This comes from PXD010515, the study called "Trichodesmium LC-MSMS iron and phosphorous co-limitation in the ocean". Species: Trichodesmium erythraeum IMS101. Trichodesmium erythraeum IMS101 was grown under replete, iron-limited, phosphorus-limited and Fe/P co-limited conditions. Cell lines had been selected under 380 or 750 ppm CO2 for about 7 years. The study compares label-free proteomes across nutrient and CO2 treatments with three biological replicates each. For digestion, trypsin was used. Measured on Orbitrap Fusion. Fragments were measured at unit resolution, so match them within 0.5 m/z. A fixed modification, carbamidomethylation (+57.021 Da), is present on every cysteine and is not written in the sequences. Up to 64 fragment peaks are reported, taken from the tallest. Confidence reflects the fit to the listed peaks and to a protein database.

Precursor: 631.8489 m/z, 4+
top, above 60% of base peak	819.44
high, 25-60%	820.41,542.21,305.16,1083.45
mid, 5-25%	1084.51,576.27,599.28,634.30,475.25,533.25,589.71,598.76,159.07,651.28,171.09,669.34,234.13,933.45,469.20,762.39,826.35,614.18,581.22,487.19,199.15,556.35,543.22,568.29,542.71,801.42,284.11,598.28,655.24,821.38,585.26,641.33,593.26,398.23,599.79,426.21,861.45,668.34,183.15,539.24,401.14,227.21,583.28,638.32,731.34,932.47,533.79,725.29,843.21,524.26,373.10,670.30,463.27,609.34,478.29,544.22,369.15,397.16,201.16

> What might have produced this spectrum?
LGHNFVGTEQILLGLIGEGTGIASK
Chance of being right: 0.99
Other possibilities: none close

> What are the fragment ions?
[(234.13, "y2"), (305.16, "y3"), (475.25, "y5"), (576.27, "y6"), (762.39, "y8"), (819.44, "y9"), (932.47, "y10"), (171.09, "b2"), (668.34, "b6"), (725.29, "b7"), (826.35, "b8"), (478.29, "b9²⁺"), (1083.45, "b10"), (542.21, "b10²⁺"), (598.76, "b11²⁺"), (655.24, "b12²⁺"), (801.42, "y9-H2O"), (651.28, "b6-NH3"), (820.41, "y9 iso1")]

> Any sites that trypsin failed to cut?
None were missed.

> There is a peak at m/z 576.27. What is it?
Peak m/z 576.27 -> y6: the last 6 residues (TGIASK), charge 1+.

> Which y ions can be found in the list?
y2, y3, y5, y6, y8, y9 and y10.

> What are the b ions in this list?
b2, b6, b7, b8, b9, b10, b11 and b12.